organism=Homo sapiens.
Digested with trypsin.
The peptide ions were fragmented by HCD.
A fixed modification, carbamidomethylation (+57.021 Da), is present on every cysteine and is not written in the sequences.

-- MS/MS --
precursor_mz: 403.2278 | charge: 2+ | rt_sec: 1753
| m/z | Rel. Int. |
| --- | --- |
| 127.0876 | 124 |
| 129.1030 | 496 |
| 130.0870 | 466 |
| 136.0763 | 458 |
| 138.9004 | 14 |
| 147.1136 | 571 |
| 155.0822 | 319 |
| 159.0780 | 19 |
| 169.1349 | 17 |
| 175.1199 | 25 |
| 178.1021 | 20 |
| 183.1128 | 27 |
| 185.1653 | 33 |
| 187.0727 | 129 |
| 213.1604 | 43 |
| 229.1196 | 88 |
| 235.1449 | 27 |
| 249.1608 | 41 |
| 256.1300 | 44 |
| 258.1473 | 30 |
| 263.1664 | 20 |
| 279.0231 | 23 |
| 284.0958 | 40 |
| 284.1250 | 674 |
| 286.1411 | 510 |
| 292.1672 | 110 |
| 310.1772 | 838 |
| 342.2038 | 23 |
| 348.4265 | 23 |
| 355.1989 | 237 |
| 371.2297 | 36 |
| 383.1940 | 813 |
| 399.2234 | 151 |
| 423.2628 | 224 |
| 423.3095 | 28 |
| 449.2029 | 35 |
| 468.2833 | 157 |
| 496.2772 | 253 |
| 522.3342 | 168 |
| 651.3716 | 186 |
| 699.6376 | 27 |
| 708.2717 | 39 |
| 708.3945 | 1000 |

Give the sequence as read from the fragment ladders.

Precursor record: m/z 403.2278 | charge 2+ | neutral mass 804.441 Da.

Stepping through the y ions from the C-terminus, beginning from water plus a proton (19.018):
y1 147.1136: +128.0958 = K
y2 310.1772: +163.0636 = Y
y3 423.2628: +113.0856 = L/I
y4 522.3342: +99.0714 = V
y5 651.3716: +129.0374 = E
y6 708.3945: +57.0229 = G
Last y ion to MH+: 97.05 = P

With a proton (1.007) as the starting point, the b ladder from the N-terminus reads:
b2 155.0822: +154.0749 = a gap that fits G + P (order open)
b3 284.1250: +129.0428 = E
b4 383.1940: +99.0690 = V
b5 496.2772: +113.0832 = L/I
Between the last b ion and the whole peptide (MH+ - H2O): 291.16 = a gap that fits K + Y (order open)

The spectrum matches PGEVIYK, whose calculated mass is 804.438 Da. Telling L from I takes more than these masses.

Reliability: 0.99
Annotated peaks: y(6) at 708.3945, y(2) at 310.1772, b(4) at 383.1940, b(3) at 284.1250, y(1) at 147.1136, GEV internal at 286.1411, y(1)-H2O at 129.1030, y(1)-NH3 at 130.0870, imm. Y at 136.0763, b(2) at 155.0822, b(5) at 496.2772, a(4) at 355.1989, y(3) at 423.2628, y(5) at 651.3716, y(4) at 522.3342, a(5) at 468.2833, GEVI internal at 399.2234, GE internal at 187.0727, a(2) at 127.0876, y(2)-H2O at 292.1672, EV internal at 229.1196, a(3) at 256.1300, VI internal at 213.1604, VI-CO internal at 185.1653, EVI internal at 342.2038, GE-CO internal at 159.0780